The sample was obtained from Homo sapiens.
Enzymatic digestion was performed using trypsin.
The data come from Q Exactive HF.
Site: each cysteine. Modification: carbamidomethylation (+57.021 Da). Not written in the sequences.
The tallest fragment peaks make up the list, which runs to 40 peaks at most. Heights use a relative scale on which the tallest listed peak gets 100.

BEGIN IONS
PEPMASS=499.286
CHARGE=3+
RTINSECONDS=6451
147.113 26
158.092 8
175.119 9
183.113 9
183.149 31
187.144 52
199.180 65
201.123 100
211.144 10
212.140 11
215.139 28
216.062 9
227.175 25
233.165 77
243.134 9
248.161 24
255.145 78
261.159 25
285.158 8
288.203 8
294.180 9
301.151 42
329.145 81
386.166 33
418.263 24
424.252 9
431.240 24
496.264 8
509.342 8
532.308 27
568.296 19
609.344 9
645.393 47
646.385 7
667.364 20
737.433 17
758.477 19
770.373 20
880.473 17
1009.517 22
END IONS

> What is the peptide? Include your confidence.
FLLLENVVHHFK
Conf.: 99%

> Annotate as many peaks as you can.
147.113 (y(1)+), 233.165 (a(2)+), 261.159 (b(2)+), 294.180 (y(2)+), 431.240 (y(3)+), 496.264 (y(8)-H2O++), 568.296 (y(4)+), 609.344 (y(10)-H2O++), 667.364 (y(5)+), 880.473 (y(7)+), 1009.517 (y(8)+)

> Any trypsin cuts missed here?
Zero.

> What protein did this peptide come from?
Inositol hexakisphosphate kinase 1 (IP6K1, Q92551), residues 207 to 218.

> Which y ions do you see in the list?
y1, y2, y3, y4, y5, y7 and y8.

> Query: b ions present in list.
b2.